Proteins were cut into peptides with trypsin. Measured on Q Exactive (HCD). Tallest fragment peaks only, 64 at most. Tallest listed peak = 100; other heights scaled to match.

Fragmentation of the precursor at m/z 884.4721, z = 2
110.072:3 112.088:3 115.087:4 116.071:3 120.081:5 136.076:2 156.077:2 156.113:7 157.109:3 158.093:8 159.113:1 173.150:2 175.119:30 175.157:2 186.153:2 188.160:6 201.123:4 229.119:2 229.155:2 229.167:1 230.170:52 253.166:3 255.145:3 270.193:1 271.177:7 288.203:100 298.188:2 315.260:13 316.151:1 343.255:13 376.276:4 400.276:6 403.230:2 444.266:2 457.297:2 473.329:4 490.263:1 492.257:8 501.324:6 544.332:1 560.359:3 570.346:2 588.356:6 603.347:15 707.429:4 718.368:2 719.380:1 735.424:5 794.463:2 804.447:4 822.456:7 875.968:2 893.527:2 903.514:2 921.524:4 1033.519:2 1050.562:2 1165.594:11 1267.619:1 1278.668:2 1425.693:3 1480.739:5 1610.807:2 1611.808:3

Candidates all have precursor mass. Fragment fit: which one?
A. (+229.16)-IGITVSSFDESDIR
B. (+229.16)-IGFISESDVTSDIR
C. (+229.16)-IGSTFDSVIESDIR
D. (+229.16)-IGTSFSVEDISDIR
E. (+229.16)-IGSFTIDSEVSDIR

Option D: (+229.16)-IGTSFSVEDISDIR. Matched b and y fragment ions: 9 for A, 9 for B, 12 for C, 20 for D and 13 for E.

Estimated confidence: 0.99
Identified fragments: 112.088 [imm(R-NH3)], 120.081 [imm(F)], 157.109 [y1-H2O], 158.093 [y1-NH3], 175.119 [y1], 201.123 [IS internal], 229.119 [VE internal], 230.170 [tag ion], 270.193 [y2-H2O], 271.177 [y2-NH3], 288.203 [y2], 315.260 [a1], 316.151 [SVE internal], 343.255 [b1], 400.276 [b2], 403.230 [y3], 473.329 [a3], 490.263 [y4], 501.324 [b3], 560.359 [a4], 570.346 [b4-H2O], 588.356 [b4], 603.347 [y5], 707.429 [a5], 718.368 [y6], 735.424 [b5], 794.463 [a6], 804.447 [b6-H2O], 822.456 [b6], 893.527 [a7], 903.514 [b7-H2O], 921.524 [b7], 1033.519 [y9], 1050.562 [b8], 1165.594 [b9], 1267.619 [y11], 1278.668 [b10], 1425.693 [y13], 1480.739 [b12]